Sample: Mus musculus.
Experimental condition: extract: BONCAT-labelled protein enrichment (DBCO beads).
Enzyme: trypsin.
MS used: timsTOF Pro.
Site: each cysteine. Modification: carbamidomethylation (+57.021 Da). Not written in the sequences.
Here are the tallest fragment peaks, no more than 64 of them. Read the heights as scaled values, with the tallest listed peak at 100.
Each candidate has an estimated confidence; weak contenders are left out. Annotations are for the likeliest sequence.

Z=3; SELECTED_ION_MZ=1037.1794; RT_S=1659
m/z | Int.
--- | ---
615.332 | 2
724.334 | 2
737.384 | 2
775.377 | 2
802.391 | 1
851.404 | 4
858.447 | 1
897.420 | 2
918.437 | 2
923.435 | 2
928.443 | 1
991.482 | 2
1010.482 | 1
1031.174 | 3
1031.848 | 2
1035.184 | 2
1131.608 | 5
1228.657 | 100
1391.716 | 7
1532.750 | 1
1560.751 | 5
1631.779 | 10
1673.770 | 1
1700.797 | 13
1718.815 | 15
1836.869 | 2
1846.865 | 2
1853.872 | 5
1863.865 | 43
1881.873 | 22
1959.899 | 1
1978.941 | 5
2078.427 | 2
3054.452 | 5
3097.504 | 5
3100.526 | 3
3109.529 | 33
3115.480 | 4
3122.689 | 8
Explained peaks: 737.384 y7 | 1131.608 y11 | 1228.657 y12 | 1391.716 y13 | 724.334 b13 2+ | 1560.751 b14 | 1631.779 b15 | 1718.815 b16 | 1881.873 b17 | 1978.941 b18 | 1532.750 y15-NH3 | 1700.797 b16-H2O | 851.404 b16-NH3 2+ | 1863.865 b17-H2O | 1031.174 precursor-H2O 3+ | 3109.529 precursor
Interpretation: FSPIEEAKDVESDLASYPPPTVSSSLTSR 0.90
Modified residues: none; Precursor mass error: +0.8 ppm; Explained intensity: 82%; Backbone bonds with an ion: 7 of 28; Source protein: Protein bassoon (Bsn, O88737); Position in protein: 3381-3409; Organism: Mus musculus; Order not fixed by the main ion series: F1-D13, P19-V22, S23-R29